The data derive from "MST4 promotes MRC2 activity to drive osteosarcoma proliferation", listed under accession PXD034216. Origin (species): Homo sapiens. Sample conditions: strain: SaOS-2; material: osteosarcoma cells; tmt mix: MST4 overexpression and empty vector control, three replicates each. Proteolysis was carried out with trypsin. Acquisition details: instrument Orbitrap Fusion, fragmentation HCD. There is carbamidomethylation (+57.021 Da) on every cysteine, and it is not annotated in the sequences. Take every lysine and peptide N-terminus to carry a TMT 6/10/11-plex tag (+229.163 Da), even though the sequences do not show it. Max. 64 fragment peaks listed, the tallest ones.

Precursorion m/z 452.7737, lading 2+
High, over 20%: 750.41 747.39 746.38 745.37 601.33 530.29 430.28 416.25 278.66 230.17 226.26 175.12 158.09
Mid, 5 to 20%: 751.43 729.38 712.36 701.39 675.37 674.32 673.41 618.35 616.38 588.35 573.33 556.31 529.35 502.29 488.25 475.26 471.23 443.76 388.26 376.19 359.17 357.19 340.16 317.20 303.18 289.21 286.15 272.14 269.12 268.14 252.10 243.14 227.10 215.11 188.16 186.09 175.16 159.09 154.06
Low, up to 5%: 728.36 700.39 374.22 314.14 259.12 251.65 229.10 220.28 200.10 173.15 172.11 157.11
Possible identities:
  SLVSGGR (confidence 0.99)
PTMs: only the fixed ones; Chemical formula: C35[13C]4H70N11[15N]O12; Theoretical neutral mass: 903.5341 Da; Mass error: -1.4 ppm; Cleavages seen: 6 of 6; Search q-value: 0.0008; From protein: Proteasome activator complex subunit 4 (PSME4, Q14997); Protein positions: 466-472; Organism: Homo sapiens; Observed mass: 903.533 Da; Residues the ladder does not order: none
Labelled peaks: 157.11 = y1-H2O, 158.09 = y1-NH3, 175.12 = y1, 215.11 = y2-NH3, 230.17 = intact tag, 272.14 = y3-NH3, 289.21 = a1, 317.20 = b1, 359.17 = y4-NH3, 376.19 = y4, 430.28 = b2, 475.26 = y5, 529.35 = b3, 588.35 = y6, 616.38 = b4, 673.41 = b5